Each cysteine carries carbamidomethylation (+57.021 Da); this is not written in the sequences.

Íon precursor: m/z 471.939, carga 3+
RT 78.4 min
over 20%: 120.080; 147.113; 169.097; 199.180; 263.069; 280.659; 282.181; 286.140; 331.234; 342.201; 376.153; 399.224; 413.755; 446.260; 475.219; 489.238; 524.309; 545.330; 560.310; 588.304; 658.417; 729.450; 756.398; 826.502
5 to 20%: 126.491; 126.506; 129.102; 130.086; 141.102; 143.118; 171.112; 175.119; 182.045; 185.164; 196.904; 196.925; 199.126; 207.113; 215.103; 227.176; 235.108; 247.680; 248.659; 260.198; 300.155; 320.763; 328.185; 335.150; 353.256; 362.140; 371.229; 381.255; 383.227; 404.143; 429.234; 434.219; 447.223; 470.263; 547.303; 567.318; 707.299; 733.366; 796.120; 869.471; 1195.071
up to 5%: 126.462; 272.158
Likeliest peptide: LLDM[+15.9949]VPALVDAIK - 0.99
Modified residues: oxidation on M4 | Share of listed intensity explained: 76% | Organism: Sordaria macrospora
Fragment matches:
y8	826.502
y5	545.330
y7	729.450
y4	446.260
b5	588.304
y6	658.417
int DM[+15.9949]	263.069
b4	489.238
a2	199.180
b3	342.201
y3	331.234
y8^2+	413.755
int ALVD	399.224
y1	147.113
a5	560.310
int LDM[+15.9949]V	475.219
int VDA	286.140
b5-CH4SO	524.309
int LDM[+15.9949]	376.153
int PA	169.097
b7	756.398
int PAL	282.181
int PA-CO	141.102
int DM[+15.9949]V	362.140
y1-NH3	130.086
y2	260.198
b2	227.176
b8	869.471
int VD	215.103
y1-H2O	129.102
int DAI	300.155
int LVD	328.185
y4-NH3	429.234

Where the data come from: The biological material was derived from Sordaria macrospora. Recorded for this sample: strain: R19027 (wild type); genotype: wild type; genome: PRJNA391581; material: mycelium; time: 7 days; medium: BMM liquid medium; method: trypsin digestion, pH 8. The digest was prepared with trypsin.